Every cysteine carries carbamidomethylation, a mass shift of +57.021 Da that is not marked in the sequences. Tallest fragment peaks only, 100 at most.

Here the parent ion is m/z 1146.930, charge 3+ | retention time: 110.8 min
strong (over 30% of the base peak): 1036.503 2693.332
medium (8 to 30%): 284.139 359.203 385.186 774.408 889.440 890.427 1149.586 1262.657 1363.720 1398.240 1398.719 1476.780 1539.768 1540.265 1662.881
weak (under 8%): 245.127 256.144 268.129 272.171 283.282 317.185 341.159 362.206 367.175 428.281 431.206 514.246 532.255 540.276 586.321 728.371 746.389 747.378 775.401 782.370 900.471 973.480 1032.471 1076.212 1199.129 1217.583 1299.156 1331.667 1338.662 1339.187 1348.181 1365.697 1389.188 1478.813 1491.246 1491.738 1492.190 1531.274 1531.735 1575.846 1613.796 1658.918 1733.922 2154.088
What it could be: {"TIFPWTPSNLQGPEHASVLTLLFDTSNISPR": 0.99}
PTMs: none; Molecular formula: C157H240N40O47; Backbone bonds with an ion: 16 of 30; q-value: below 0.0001; Protein's organism: Sordaria macrospora; Precursor neutral mass: 3437.768 Da; Residues whose order the peaks leave open: T1-F3, P4-T6, P7-Q11, G12-H15, T25-S26, N27-I28, P30-R31
Fragment annotation: 272.171 = y2, 359.203 = y3, 362.206 = b3, 367.175 = PWT-H2O internal, 385.186 = PWT internal, 431.206 = FPW internal, 532.255 = FPWT internal, 540.276 = PSNLQ internal, 586.321 = y5, 728.371 = b6-H2O, 746.389 = b6, 774.408 = y7, 889.440 = y8, 973.480 = b18-NH3++, 1036.503 = y9, 1149.586 = y10, 1262.657 = y11, 1338.662 = y25-NH3++, 1363.720 = y12, 1389.188 = y26-NH3++, 1476.780 = y13, 1575.846 = y14, 1662.881 = y15, 1733.922 = y16, 2154.088 = y20

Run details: The sample was prepared from Sordaria macrospora. Sample details: strain: R19027 (wild type); genotype: wild type; genome: PRJNA391581; material: mycelium; time: 7 days; medium: BMM liquid medium; method: trypsin digestion, pH 8. Peptides were produced with trypsin as the protease.